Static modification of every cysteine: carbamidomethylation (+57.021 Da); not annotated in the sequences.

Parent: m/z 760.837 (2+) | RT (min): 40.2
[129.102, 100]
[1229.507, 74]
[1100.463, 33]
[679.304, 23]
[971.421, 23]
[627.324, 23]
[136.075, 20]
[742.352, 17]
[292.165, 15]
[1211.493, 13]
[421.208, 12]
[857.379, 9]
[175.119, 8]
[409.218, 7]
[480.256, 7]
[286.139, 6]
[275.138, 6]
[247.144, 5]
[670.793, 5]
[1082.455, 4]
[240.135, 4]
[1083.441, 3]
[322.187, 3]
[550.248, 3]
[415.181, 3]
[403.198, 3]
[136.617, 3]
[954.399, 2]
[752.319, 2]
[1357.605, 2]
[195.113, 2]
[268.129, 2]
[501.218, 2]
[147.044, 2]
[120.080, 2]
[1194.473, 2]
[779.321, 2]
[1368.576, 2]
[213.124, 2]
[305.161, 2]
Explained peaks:
- 1229.51: y10+
- 1100.46: y9+
- 679.30: y11++
- 971.42: y8+
- 627.32: y5+
- 136.08: Imm-Y
- 742.35: y6+
- 292.17: b2+
- 1211.49: y10-H2O+
- 421.21: b3+
- 857.38: y7+
- 175.12: y1+
- 409.22: y3+
- 480.26: y4+
- 275.14: b2-NH3+
- 670.79: y11-NH3++
- 1082.46: y9-H2O+
- 1083.44: y9-NH3+
- 322.19: y2+
- 550.25: b4+
- 403.20: b3-H2O+
- 954.40: y8-NH3+
- 752.32: p-NH3++
- 1357.61: y11+
- 120.08: Imm-F
- 779.32: b6+
- 305.16: y2-NH3+
Top hit: YKEENDDFASFR (confidence 0.99)
Chemical formula: C67H93N17O24
Cleavages seen: 11 of 11
Source protein: Histidine-rich glycoprotein (HRG, P04196)
Residues: 165-176

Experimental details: The origin of the sample is Homo sapiens. Sample details: material: L-PRF conditioned medium; extract: conditioned medium, 3 kDa ultrafiltration. Protease used: trypsin. Peptides were fragmented with HCD and the spectra were recorded on LTQ Orbitrap Elite.